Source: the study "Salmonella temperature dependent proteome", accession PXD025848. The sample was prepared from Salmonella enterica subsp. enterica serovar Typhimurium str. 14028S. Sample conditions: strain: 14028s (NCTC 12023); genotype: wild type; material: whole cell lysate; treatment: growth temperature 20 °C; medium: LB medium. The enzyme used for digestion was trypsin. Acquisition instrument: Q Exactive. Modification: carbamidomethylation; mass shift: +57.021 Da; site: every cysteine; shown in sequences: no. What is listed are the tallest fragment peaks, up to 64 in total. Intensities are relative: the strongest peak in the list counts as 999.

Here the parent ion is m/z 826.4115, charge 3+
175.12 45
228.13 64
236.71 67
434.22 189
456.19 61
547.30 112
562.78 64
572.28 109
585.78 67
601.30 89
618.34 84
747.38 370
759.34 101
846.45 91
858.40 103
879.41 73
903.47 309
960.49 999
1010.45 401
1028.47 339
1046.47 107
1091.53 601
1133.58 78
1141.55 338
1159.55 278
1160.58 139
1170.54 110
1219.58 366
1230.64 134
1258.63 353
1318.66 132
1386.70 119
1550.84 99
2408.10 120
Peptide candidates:
* QREEESVTSLVQMGGVEAIGMAR, probability 0.99
Modifications: none
Elemental formula: C101H173N31O37S2
Error: +3.1 ppm
Matched intensity: 76%
Cleavages seen: 13 of 22
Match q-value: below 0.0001
Measured neutral mass: 2476.213 Da
Order not shown by the fragments: Q1-V7, T8-S9, G20-A22
Explained peaks:
175.12 45 y(1)
228.13 64 int(VQ)
236.71 67 unknown
434.22 189 y(4)
456.19 61 unknown
547.30 112 y(5)
562.78 64 unknown
572.28 109 unknown
585.78 67 unknown
601.30 89 y(12)-H2O^2
618.34 84 y(6)
747.38 370 y(7)
759.34 101 unknown
846.45 91 y(8)
858.40 103 b(7)
879.41 73 unknown
903.47 309 y(9)
960.49 999 y(10)
1010.45 401 unknown
1028.47 339 b(9)-H2O
1046.47 107 b(9)
1091.53 601 y(11)
1133.58 78 unknown
1141.55 338 b(10)-H2O
1159.55 278 b(10)
1160.58 139 unknown
1170.54 110 unknown
1219.58 366 y(12)
1230.64 134 unknown
1258.63 353 b(11)
1318.66 132 y(13)
1386.70 119 b(12)
1550.84 99 unknown
2408.10 120 unknown